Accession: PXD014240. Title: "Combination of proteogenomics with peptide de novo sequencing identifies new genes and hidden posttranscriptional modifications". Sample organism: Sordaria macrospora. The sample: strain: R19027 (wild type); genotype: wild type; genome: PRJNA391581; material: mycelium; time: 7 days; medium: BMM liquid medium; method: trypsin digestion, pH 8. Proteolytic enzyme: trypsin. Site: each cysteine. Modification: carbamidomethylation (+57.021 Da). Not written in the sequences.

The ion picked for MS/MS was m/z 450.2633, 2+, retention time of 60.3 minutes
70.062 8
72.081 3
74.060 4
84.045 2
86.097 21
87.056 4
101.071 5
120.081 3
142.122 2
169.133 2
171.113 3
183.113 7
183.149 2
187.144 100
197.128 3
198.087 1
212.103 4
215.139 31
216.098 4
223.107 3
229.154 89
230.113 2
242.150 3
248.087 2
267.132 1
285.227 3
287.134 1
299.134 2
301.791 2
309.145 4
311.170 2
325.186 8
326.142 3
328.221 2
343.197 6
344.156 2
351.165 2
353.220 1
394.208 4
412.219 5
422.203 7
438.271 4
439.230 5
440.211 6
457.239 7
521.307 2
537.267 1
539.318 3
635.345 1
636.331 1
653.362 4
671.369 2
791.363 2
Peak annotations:
74.060: a1
86.097: imm(L/I)
87.056: imm(N)
171.113: LG internal
187.144: a2
197.128: b2-H2O
198.087: TN-H2O internal
212.103: NP internal
215.139: b2
216.098: TN internal
229.154: y2
230.113: GAT internal
242.150: LGA internal
287.134: ATN internal
325.186: y3-H2O
328.221: b3
343.197: y3
344.156: GATN internal
438.271: b5-H2O
539.318: b6-H2O
653.362: b7-H2O
671.369: b7
Hits:
1. TILGATNPL (95%)
Elemental formula: C40H70N10O13
Calculated mass: 898.5124 Da
Mass error: -0.4 ppm
Bonds covered: 4 of 8
Protein match: Nucleoside diphosphate kinase (SMACR_04392, A0A8S8ZKY4)
Residues: 215-223
Organism: Sordaria macrospora
Peptide ends: one end was not made by the enzyme
Stretches of unproven order: T1-I2, G4-T6, P8-L9